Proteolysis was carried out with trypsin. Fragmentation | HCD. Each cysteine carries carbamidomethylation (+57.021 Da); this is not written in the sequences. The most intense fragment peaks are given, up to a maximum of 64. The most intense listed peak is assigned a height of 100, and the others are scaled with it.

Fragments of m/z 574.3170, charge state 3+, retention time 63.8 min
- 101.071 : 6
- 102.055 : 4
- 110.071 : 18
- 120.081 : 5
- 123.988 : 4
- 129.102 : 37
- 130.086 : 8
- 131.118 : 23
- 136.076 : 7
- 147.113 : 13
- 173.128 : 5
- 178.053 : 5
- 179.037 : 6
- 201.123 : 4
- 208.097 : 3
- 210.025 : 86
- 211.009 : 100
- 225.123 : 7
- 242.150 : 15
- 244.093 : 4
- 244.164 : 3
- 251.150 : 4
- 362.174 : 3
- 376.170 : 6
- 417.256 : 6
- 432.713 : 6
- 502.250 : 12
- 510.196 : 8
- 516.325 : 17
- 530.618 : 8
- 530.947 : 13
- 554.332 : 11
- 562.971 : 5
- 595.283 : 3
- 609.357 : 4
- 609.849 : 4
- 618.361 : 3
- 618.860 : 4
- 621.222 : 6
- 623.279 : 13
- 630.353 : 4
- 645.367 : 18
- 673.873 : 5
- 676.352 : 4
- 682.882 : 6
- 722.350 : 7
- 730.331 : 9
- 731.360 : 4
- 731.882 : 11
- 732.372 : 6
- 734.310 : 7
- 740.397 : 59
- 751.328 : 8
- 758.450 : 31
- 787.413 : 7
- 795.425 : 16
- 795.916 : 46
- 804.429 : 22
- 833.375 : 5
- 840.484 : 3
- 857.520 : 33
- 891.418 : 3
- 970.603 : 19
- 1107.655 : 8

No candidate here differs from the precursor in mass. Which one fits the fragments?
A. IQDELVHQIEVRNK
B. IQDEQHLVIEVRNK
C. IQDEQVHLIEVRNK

Final answer: B, IQDEQHLVIEVRNK.

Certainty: secure, 99%
Peak identities:
- 101.071: Q immonium
- 102.055: E immonium
- 110.071: H immonium
- 129.102: y1-H2O
- 130.086: y1-NH3
- 147.113: y1
- 225.123: b2-NH3
- 242.150: b2
- 244.093: internal QD
- 251.150: internal HL
- 376.170: b6^2+
- 417.256: y3
- 432.713: b7^2+
- 510.196: internal DEQH
- 516.325: y4
- 554.332: y9^2+
- 609.357: y10-H2O^2+
- 609.849: y10-NH3^2+
- 618.361: y10^2+
- 618.860: y10^2+ isotope
- 645.367: y5
- 673.873: y11-H2O^2+
- 682.882: y11^2+
- 731.882: y12-NH3^2+
- 734.310: b6-NH3
- 740.397: y12^2+
- 751.328: b6
- 758.450: y6
- 795.425: y13-H2O^2+
- 795.916: y13-NH3^2+
- 804.429: y13^2+
- 840.484: y7-NH3
- 857.520: y7
- 970.603: y8
- 1107.655: y9